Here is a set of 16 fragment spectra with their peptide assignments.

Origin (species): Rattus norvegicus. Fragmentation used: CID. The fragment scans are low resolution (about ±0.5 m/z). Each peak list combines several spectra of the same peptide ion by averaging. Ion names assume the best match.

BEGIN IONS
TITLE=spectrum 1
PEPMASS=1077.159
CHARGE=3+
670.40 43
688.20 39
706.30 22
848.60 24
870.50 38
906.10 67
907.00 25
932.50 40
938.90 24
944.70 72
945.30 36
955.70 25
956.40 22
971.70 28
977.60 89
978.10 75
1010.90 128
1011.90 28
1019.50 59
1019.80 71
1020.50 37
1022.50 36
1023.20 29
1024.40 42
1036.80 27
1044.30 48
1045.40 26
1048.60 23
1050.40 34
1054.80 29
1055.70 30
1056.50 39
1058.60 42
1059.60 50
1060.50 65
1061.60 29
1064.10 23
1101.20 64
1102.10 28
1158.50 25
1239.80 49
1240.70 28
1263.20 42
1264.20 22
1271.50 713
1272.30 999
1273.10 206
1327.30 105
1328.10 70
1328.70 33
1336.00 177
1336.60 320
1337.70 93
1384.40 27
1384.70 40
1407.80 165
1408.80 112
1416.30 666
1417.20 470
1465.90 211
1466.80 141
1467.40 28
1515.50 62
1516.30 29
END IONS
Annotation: b6-H2O (670.40) | y6 (706.30) | y16++ (870.50) | y17++ (906.10) | y8-NH3 (932.50) | y27+++ (977.60) | y20++ (1019.50) | y21++ (1101.20) | y22++ (1158.50) | y24++ (1271.50) | y25-H2O++ (1327.30) | y25++ (1336.00) | y26++ (1416.30) | y27++ (1465.90)
Possible sequences:
- VTVVC[Carbamidomethyl]EPEDYGAVAAEM[Oxidation]QGSGNKDTSLETR - 90%
Modifications: carbamidomethylation on C5 and oxidation on M17
Calculated mass: 3228.4551 Da
Backbone bonds with an ion: 10 of 29

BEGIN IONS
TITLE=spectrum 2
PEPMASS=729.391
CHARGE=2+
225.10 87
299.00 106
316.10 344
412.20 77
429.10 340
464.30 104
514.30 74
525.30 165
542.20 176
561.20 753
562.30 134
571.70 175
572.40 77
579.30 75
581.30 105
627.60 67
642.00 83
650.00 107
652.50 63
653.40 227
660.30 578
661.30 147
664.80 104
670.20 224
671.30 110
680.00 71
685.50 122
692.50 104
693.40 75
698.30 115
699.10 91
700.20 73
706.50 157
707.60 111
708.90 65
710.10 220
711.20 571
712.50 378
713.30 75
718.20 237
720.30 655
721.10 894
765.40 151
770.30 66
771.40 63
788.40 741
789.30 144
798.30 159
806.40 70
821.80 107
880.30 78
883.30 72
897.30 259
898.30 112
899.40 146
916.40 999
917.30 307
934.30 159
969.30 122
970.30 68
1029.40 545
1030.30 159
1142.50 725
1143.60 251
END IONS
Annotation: b2 (316.10) | b3 (429.10) | a4 (514.30) | b4 (542.20) | y10++ (571.70) | y6 (660.30) | y6 iso1 (661.30) | b5 (670.20) | b5 iso1 (671.30) | precursor-H2O++ (720.30) | precursor-NH3++ (721.10) | y7 (788.40) | y7 iso1 (789.30) | b6 (798.30) | y8-NH3 (899.40) | y8 (916.40) | y8 iso1 (917.30) | y9 (1029.40) | y9 iso1 (1030.30) | y10 (1142.50) | y10 iso1 (1143.60)
Possible sequences:
- WELLQQLDVGTR - 90%
Modifications: none
Calculated mass: 1456.7674 Da
Backbone bonds with an ion: 5 of 11

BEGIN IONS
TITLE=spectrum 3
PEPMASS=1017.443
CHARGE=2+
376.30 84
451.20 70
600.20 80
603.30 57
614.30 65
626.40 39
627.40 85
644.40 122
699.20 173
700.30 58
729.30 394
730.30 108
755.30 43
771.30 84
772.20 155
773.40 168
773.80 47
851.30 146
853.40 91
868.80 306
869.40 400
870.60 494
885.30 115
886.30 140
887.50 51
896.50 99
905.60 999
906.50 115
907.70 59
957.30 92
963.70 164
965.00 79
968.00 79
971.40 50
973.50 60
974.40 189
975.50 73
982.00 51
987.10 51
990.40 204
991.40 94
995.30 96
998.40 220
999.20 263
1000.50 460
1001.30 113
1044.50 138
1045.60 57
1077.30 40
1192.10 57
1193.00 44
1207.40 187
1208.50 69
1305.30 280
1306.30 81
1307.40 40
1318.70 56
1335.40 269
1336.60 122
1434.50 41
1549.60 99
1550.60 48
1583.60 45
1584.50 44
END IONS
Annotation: y3 (451.20) | b5 (600.20) | y4 (614.30) | b6 (699.20) | b6 iso1 (700.30) | y5 (729.30) | y5 iso1 (730.30) | y14-H2O++ (896.50) | y14++ (905.60) | y7 (957.30) | b8-NH3 (973.50) | b8 (990.40) | b8 iso1 (991.40) | y8 (1044.50) | y8 iso1 (1045.60) | b9 (1077.30) | y9 (1207.40) | y9 iso1 (1208.50) | b11 (1305.30) | b11 iso1 (1306.30) | y10 (1335.40) | y10 iso1 (1336.60) | y11 (1434.50) | y12 (1549.60) | y12 iso1 (1550.60) | b13 (1583.60) | b13 iso1 (1584.50)
Possible sequences:
- Q[Gln->pyro-Glu]IPYDVQYSDIDYM[Oxidation]ER - 99%
Modifications: cyclisation to pyroglutamate on Q1 and oxidation on M14
Calculated mass: 2032.8724 Da
Backbone bonds with an ion: 10 of 15

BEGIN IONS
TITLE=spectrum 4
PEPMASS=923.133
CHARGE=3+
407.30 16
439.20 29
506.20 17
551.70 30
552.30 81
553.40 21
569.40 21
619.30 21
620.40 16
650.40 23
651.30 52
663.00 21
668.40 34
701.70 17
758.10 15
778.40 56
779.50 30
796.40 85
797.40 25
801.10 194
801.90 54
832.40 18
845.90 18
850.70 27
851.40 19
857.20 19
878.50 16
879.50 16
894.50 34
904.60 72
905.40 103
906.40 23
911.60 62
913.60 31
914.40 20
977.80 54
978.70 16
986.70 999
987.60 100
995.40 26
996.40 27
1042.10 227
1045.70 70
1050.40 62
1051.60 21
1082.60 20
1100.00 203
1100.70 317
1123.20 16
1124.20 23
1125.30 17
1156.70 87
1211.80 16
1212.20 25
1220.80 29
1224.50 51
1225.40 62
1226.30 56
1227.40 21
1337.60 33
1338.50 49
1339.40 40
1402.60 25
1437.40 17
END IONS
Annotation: b4-NH3 (439.20) | b5-NH3 (552.30) | b5-NH3 iso1 (553.40) | b5 (569.40) | y11++ (619.30) | b6-H2O (650.40) | b6-NH3 (651.30) | y12++ (663.00) | b6 (668.40) | b7-H2O (778.40) | b7 (796.40) | y8 (894.50) | y19++ (986.70) | y21++ (1100.00) | y22++ or b11-H2O (1156.70) | y23++ (1220.80)
Possible sequences:
- QAQQIVQPPSPVAVSQSKPGC[Carbamidomethyl]FDNGK - 90%
Modifications: carbamidomethylation on C21
Calculated mass: 2766.3759 Da
Backbone bonds with an ion: 7 of 25

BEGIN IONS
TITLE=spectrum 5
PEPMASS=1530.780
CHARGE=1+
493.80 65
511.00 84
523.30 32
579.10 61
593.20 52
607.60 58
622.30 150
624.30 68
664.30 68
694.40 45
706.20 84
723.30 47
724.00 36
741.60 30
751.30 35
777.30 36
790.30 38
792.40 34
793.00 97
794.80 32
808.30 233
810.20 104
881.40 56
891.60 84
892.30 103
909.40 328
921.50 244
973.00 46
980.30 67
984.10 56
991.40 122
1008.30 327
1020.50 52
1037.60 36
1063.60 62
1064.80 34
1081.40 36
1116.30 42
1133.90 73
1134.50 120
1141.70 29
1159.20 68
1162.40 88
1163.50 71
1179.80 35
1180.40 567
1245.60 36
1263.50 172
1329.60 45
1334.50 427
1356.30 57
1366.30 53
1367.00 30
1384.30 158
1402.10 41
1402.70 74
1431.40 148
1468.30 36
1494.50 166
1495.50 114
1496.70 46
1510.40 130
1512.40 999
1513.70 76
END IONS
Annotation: b5 (511.00) | y6 (622.30) | y8 (808.30) | b9 (909.40) | y9 (921.50) | b10 (1008.30) | y11 (1134.50) | b12-H2O (1162.40) | b12-H2O iso1 (1163.50) | b12 (1180.40) | y12 (1263.50) | y13 (1334.50) | b14 (1384.30) | y14 (1431.40) | precursor-H2O (1512.40)
Possible sequences:
- VPAENVLGEVGDGFK - 99%
Modifications: none
Calculated mass: 1529.7726 Da
Backbone bonds with an ion: 11 of 14

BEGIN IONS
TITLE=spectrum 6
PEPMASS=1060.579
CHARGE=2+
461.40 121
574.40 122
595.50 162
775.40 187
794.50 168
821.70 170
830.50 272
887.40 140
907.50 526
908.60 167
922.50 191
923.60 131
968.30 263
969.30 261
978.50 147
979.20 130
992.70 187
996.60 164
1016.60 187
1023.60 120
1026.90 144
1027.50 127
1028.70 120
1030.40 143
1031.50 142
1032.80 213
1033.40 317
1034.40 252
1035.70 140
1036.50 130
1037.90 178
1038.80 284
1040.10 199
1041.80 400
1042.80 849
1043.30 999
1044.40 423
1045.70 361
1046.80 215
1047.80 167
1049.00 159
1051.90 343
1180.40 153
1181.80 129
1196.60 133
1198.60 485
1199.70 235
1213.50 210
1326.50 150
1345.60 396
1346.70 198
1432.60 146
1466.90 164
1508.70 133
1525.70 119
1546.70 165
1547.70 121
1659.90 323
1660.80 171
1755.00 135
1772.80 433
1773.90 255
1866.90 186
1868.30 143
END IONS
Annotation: y4 (461.40) | y5 (574.40) | b5 (595.50) | y7 (775.40) | b7 (794.50) | b14++ (830.50) | b8 (907.50) | b8 iso1 (908.60) | y8 (922.50) | y8 iso1 (923.60) | precursor-H2O++ (1051.90) | y10-NH3 (1196.60) | b10 (1198.60) | b10 iso1 (1199.70) | y10 (1213.50) | y11 (1326.50) | b11 (1345.60) | b11 iso1 (1346.70) | b12 (1432.60) | y13-NH3 (1508.70) | y13 (1525.70) | b13 (1546.70) | b13 iso1 (1547.70) | b14 (1659.90) | b14 iso1 (1660.80) | b15-H2O (1755.00) | b15 (1772.80) | b15 iso1 (1773.90) | y16 (1866.90)
Possible sequences:
- RPIVEQALYQFSNLLNSK - 99%
Modifications: none
Calculated mass: 2119.1426 Da
Backbone bonds with an ion: 10 of 17

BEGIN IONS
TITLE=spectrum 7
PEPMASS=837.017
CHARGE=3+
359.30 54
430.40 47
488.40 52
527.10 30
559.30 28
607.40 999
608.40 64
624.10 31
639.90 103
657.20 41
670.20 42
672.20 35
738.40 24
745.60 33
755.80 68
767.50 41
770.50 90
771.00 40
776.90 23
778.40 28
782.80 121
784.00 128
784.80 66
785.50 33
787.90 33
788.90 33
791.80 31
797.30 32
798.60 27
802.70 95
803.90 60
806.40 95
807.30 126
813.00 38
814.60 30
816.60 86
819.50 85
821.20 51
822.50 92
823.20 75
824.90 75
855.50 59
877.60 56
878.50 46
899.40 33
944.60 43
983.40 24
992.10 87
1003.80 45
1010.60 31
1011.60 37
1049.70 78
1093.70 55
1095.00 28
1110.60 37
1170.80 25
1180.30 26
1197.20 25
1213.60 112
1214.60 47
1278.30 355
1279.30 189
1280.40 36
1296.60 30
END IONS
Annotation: y3 (359.30) | b5 (527.10) | y5 (559.30) | y12++ (607.40) | b6 (624.10) | b12-H2O++ (639.90) | y7-NH3 (670.20) | b7 or y8 (784.00) | y16++ (806.40) | y9 (899.40) | y19++ (992.10) | b11-NH3 (1180.30) | y12 (1213.60) | y12 iso1 (1214.60) | b12-H2O (1278.30) | b12-H2O iso1 (1279.30) | b12 (1296.60)
Possible sequences:
- Q[Gln->pyro-Glu]TAQDPC[Carbamidomethyl]NPDSVPGC[Carbamidomethyl]DPGAAEPSR - 99%
Modifications: cyclisation to pyroglutamate on Q1, carbamidomethylation on C7 and carbamidomethylation on C15
Calculated mass: 2508.0282 Da
Backbone bonds with an ion: 7 of 23

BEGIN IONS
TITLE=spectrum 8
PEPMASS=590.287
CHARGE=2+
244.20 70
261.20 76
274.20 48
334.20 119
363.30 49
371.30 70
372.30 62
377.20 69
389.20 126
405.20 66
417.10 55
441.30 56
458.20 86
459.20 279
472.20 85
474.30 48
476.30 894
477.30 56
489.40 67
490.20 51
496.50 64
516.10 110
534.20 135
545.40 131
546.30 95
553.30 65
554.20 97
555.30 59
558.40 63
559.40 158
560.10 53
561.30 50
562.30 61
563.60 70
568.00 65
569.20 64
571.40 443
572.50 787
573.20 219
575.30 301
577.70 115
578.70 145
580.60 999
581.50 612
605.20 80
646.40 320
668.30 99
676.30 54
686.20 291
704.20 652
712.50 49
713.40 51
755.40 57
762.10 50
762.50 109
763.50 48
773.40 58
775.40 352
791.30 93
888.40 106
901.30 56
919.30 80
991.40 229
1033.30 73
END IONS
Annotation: y2-NH3 (244.20) | y2 (261.20) | b3-H2O (274.20) | y3-H2O (371.30) | a4 (377.20) | y3 (389.20) | b4 (405.20) | y4-H2O (458.20) | y4-NH3 (459.20) | y4 (476.30) | y4 iso1 (477.30) | b5-H2O (516.10) | b5 (534.20) | y5-NH3 (558.40) | y5 (575.30) | b6 (605.20) | y6 (646.40) | a7 (676.30) | b7-H2O (686.20) | b7 (704.20) | b8-H2O (773.40) | y7 (775.40) | b8 (791.30) | y8 (888.40) | b9-H2O (901.30) | b9 (919.30) | y9 (991.40) | b10 (1033.30)
Possible sequences:
- TSCIEAVSQNK - 99%
Modifications: none
Calculated mass: 1178.5601 Da
Backbone bonds with an ion: 9 of 10

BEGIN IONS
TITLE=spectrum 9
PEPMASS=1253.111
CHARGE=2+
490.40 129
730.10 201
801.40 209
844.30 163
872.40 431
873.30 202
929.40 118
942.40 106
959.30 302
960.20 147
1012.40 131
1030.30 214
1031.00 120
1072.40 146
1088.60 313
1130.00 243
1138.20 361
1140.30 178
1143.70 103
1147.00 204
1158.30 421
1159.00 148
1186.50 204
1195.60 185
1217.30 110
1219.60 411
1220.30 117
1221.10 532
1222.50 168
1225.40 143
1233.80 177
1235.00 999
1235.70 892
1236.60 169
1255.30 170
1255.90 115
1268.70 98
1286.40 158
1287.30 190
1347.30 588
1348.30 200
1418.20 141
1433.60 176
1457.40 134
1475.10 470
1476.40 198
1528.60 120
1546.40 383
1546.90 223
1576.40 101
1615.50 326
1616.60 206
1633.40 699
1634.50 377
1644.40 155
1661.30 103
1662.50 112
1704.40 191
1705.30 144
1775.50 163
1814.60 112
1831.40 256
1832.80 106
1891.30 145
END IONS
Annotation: a8 (844.30) | b8 (872.40) | b8 iso1 (873.30) | b9-NH3 (942.40) | b9 (959.30) | b9 iso1 (960.20) | b11-H2O (1140.30) | b11 (1158.30) | y11 (1347.30) | y11 iso1 (1348.30) | y13-H2O (1528.60) | y13 (1546.40) | y14 (1633.40) | y14 iso1 (1634.50)
Possible sequences:
- QDELESGISQALLQLEM[Oxidation]NSDLR - 90%
Modifications: oxidation on M17
Calculated mass: 2504.2064 Da
Backbone bonds with an ion: 3 of 21

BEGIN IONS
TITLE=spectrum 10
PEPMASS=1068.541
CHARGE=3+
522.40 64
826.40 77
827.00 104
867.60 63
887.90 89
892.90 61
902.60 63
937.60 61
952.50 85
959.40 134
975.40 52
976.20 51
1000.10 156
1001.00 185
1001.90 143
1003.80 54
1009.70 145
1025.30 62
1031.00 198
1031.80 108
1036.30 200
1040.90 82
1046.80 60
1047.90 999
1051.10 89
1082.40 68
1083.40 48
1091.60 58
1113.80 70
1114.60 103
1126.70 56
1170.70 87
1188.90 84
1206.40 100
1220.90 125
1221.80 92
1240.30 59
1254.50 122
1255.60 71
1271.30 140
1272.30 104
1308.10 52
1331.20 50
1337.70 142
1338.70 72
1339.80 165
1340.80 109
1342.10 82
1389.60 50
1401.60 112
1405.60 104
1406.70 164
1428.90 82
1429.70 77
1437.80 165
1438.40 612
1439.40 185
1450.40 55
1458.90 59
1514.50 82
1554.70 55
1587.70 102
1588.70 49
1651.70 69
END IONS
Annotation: y4 (522.40) | y14++ (826.40) | b16-H2O++ (892.90) | b17++ (975.40) | y17++ (1000.10) | y18-H2O++ (1047.90) | y9 (1082.40) | y9 iso1 (1083.40) | b10 (1091.60) | y19++ (1113.80) | y21++ (1220.90) | y11 (1254.50) | y11 iso1 (1255.60) | y22++ (1271.30) | y23++ (1339.80) | b24++ (1342.10) | y12 (1401.60) | y25-H2O++ (1428.90) | y25++ (1437.80) | b26++ (1458.90) | y13 (1514.50) | y14 (1651.70)
Possible sequences:
- NSKPVHTTILNPHIHLM[Oxidation]GDESAC[Carbamidomethyl]IAYIR - 99%
Modifications: oxidation on M17 and carbamidomethylation on C23
Calculated mass: 3202.6016 Da
Backbone bonds with an ion: 14 of 27

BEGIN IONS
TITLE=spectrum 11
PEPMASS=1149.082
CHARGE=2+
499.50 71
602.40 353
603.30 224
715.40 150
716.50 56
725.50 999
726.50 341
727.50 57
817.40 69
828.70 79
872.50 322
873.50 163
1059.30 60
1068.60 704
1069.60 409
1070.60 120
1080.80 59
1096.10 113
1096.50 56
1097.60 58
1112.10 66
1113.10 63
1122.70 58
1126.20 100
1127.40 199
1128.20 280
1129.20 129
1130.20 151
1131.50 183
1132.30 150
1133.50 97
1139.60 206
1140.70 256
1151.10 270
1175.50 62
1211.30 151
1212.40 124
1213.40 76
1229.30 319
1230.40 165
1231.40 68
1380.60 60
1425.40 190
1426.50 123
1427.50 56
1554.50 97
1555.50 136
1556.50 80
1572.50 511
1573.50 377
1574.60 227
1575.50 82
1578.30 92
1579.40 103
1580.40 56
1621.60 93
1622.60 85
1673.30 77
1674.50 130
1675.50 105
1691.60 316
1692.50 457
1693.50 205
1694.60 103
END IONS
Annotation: y4 (499.50) | y6 (725.50) | y6 iso1 (726.50) | y7 (872.50) | y7 iso1 (873.50) | y9 (1068.60) | y9 iso1 (1069.60) | y10-NH3 (1122.70) | y10 (1139.60) | b11 (1229.30) | b11 iso1 (1230.40) | b14 (1572.50) | b14 iso1 (1573.50)
Possible sequences:
- VSVWVQDTNEAPVFPENPLR - 90%
Modifications: none
Calculated mass: 2296.1488 Da
Backbone bonds with an ion: 5 of 19

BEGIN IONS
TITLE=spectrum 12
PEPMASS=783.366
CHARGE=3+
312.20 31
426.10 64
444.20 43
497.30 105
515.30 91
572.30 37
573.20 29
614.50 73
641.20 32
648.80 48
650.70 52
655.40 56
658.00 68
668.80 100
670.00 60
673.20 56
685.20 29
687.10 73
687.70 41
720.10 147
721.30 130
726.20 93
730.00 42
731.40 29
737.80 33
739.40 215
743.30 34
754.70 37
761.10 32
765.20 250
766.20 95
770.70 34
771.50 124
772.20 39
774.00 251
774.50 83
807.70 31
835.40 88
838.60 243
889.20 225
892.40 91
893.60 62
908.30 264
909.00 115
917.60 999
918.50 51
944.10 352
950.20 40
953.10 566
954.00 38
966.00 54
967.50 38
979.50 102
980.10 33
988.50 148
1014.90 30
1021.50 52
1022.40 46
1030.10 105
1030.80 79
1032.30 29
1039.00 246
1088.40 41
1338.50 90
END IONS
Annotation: y2 (312.20) | b5 (444.20) | b6-H2O (497.30) | b6 (515.30) | b7 (572.30) | b8-H2O (655.40) | b8 (673.20) | y20+++ (726.20) | y14++ (838.60) | y15++ (889.20) | y16++ (917.60) | y17-H2O++ (944.10) | y17++ (953.10) | y18-H2O++ (979.50) | y18++ (988.50) | y19-H2O++ (1030.10) | y19++ (1039.00)
Possible sequences:
- TAVTAAGTPCQEWAAQEPHSHR - 90%
Modifications: none
Calculated mass: 2347.0764 Da
Backbone bonds with an ion: 8 of 21

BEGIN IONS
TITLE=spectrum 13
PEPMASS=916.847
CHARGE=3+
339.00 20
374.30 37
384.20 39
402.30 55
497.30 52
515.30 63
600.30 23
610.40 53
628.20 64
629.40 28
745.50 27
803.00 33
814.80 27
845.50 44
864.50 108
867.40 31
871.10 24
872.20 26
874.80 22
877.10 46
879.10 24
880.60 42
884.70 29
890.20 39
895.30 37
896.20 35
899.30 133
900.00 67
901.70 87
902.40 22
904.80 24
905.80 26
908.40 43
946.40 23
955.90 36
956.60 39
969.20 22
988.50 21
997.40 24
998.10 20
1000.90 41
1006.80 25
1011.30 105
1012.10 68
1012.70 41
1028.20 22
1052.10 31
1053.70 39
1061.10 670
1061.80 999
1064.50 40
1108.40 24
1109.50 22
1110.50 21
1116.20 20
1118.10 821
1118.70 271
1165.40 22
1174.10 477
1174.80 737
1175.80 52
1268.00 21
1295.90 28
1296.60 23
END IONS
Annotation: b4-H2O (384.20) | b4 (402.30) | b5-H2O (497.30) | b5 (515.30) | b6-H2O (610.40) | y22+++ (864.50) | y14++ (871.10) | y17++ (1012.70) | y18++ (1061.10) | y19++ (1118.10) | y20++ (1174.10) | y22++ (1295.90)
Possible sequences:
- SAGWIIPIGLLFC[Carbamidomethyl]NLPEPRKPLEK - 90%
Modifications: carbamidomethylation on C13
Calculated mass: 2747.5197 Da
Backbone bonds with an ion: 6 of 23

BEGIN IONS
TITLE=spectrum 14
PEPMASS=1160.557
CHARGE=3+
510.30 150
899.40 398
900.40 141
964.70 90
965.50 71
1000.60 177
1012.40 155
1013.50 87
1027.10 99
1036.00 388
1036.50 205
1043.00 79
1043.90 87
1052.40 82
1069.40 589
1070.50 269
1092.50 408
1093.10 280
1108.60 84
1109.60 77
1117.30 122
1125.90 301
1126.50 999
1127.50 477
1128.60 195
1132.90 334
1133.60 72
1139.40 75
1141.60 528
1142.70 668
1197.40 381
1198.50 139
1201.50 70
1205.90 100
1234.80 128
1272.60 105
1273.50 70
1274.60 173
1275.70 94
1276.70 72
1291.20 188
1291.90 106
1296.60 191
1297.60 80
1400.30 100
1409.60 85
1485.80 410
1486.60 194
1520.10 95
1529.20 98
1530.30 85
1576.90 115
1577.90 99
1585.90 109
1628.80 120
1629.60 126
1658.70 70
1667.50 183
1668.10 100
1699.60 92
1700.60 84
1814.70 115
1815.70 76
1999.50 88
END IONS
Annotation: y4 (510.30) | y7 (899.40) | y7 iso1 (900.40) | b19++ (964.70) | b20++ (1000.60) | y8 (1012.40) | y8 iso1 (1013.50) | b21-H2O++ (1027.10) | b21++ (1036.00) | y9-NH3 (1052.40) | y9 (1069.40) | y9 iso1 (1070.50) | b22++ (1092.50) | y10-H2O (1108.60) | y10 (1126.50) | y10 iso1 (1127.50) | b23-H2O++ (1132.90) | y11 (1197.40) | y11 iso1 (1198.50) | b11 (1201.50) | b25++ (1205.90) | b26++ (1234.80) | b12 (1272.60) | b12 iso1 (1273.50) | b27++ (1291.20) | y12 (1296.60) | y12 iso1 (1297.60) | y13 (1409.60) | b30++ (1485.80) | b31-H2O++ (1520.10) | b31++ (1529.20) | b32-H2O++ (1576.90) | b32++ (1585.90) | b15 (1628.80) | b33++ (1667.50) | b16 (1699.60) | b16 iso1 (1700.60) | b17 (1814.70) | b17 iso1 (1815.70)
Possible sequences:
- WEAVNAAAC[Carbamidomethyl]DLAQEVADGGAALVAGGIC[Carbamidomethyl]QTSLYK - 90%
Modifications: carbamidomethylation on C9 and carbamidomethylation on C28
Calculated mass: 3478.6497 Da
Backbone bonds with an ion: 18 of 33

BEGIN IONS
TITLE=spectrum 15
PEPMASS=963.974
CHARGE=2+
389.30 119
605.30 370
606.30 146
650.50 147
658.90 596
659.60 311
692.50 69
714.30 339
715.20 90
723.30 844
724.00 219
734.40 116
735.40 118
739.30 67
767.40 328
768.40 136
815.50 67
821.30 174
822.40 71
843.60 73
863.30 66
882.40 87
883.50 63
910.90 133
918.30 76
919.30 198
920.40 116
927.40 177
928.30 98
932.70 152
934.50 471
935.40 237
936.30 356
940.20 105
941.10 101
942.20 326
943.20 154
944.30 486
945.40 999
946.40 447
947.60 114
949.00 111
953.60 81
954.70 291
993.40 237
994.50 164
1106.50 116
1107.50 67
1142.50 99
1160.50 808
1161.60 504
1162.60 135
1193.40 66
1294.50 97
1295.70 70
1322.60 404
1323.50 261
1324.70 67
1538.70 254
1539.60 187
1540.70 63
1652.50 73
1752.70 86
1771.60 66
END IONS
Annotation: y3 (389.30) | y5 (605.30) | y5 iso1 (606.30) | y11++ (658.90) | y12-H2O++ (714.30) | y12++ (723.30) | y6 (734.40) | a6 (739.30) | b6 (767.40) | b6 iso1 (768.40) | y7 (821.30) | y7 iso1 (822.40) | y8 (934.50) | y8 iso1 (935.40) | precursor-H2O++ (954.70) | b8 (993.40) | b8 iso1 (994.50) | b9 (1106.50) | b9 iso1 (1107.50) | y10-H2O (1142.50) | y10 (1160.50) | y10 iso1 (1161.60) | b10 (1193.40) | b11 (1322.60) | b11 iso1 (1323.50) | b13 (1538.70) | b13 iso1 (1539.60) | b15 (1752.70)
Possible sequences:
- Q[Gln->pyro-Glu]LQEERPELSESELTR - 99%
Modifications: cyclisation to pyroglutamate on Q1
Calculated mass: 1925.9330 Da
Backbone bonds with an ion: 9 of 15

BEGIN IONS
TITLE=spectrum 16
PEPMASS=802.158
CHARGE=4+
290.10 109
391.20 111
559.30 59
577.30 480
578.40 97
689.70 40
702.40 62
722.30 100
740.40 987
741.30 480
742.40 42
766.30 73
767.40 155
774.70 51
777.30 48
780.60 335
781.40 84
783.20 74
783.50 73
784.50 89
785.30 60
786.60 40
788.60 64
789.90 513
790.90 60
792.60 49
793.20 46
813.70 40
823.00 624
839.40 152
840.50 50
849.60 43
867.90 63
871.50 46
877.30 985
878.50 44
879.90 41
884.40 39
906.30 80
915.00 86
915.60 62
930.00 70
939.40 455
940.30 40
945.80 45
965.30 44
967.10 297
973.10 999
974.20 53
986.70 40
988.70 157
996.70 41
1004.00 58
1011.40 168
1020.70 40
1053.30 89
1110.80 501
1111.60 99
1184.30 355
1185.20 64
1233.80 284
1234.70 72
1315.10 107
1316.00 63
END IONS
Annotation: y2 (290.10) | y3 (391.20) | y4-H2O (559.30) | y4 (577.30) | y4 iso1 (578.40) | y5-H2O (722.30) | y5 (740.40) | y5 iso1 (741.30) | b21+++ (789.90) | b22+++ (823.00) | y6 (839.40) | y6 iso1 (840.50) | b16-H2O++ (849.60) | b23+++ (877.30) | b17-H2O++ (906.30) | b17++ (915.00) | b24+++ (939.40) | b25+++ (973.10) | b18++ (988.70) | b26+++ (1011.40) | b19++ (1053.30) | b20++ (1110.80) | b21++ (1184.30) | b22++ (1233.80) | b23++ (1315.10)
Possible sequences:
- Q[Gln->pyro-Glu]VIASDLVLHHPHALTLFEDFVYWTDR - 90%
Modifications: cyclisation to pyroglutamate on Q1
Calculated mass: 3204.6033 Da
Backbone bonds with an ion: 10 of 26